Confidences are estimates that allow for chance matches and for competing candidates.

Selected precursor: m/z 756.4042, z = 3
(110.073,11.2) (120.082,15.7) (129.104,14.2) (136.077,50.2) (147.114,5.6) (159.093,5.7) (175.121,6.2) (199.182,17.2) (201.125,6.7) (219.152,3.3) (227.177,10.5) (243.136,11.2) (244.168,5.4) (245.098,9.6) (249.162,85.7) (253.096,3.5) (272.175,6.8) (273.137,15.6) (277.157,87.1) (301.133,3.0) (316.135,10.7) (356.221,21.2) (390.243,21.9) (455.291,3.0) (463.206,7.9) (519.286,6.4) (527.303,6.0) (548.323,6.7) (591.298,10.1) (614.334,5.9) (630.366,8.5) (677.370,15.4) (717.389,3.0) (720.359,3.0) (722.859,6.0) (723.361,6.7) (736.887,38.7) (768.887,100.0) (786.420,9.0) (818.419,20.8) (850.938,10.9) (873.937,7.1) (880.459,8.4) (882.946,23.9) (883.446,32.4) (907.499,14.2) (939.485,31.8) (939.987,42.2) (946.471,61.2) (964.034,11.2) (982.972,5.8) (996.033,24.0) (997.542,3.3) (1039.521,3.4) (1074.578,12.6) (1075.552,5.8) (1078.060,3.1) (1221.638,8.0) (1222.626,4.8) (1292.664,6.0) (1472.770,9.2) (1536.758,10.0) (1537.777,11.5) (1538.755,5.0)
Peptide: LYIIEVPM(+15.99)AFKPGDEIYPR - 99%
Modifications: oxidation on M8
Formula: C107H163N23O29S
Matched intensity: 83%
Backbone bonds with an ion: 14 of 18
Source protein: Aldo-keto reductase family 1 member D1 (AKR1D1, P51857)
Protein positions: 116-134
Measured neutral mass: 2266.191 Da
Order not shown by the fragments: L1-Y2, P12-D14, I16-Y17
Fragment assignments: 768.887 = y13++, 277.157 = b2+, 249.162 = a2+, 946.471 = y8+, 136.077 = Y immonium, 939.987 = y16++ M+1, 736.887 = y13-CH4SO++, 883.446 = y15++ M+1, 939.485 = y16++, 996.033 = y17++, 882.946 = y15++, 390.243 = b3+, 356.221 = int IIE, 818.419 = y14++, 199.182 = int II-CO, 120.082 = F immonium, 677.370 = y5+, 1074.578 = y9+, 243.136 = int IE, 964.034 = y17-CH4SO++, 850.938 = y15-CH4SO++, 316.135 = int PM(+15.99)A, 227.177 = int II, 591.298 = int PM(+15.99)AFK, 1536.758 = y13+, 245.098 = int PM(+15.99), 1472.770 = y13-CH4SO+, 786.420 = y14-CH4SO++, 1221.638 = y10+, 463.206 = int PM(+15.99)AF, 873.937 = y15-H2O++, 272.175 = y2+, 548.323 = y4+, 519.286 = int YIIE, 175.121 = y1+, 1292.664 = y11+, 455.291 = int IIEV, 720.359 = y12++

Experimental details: Sample origin: Homo sapiens. The peptide ions were fragmented by HCD.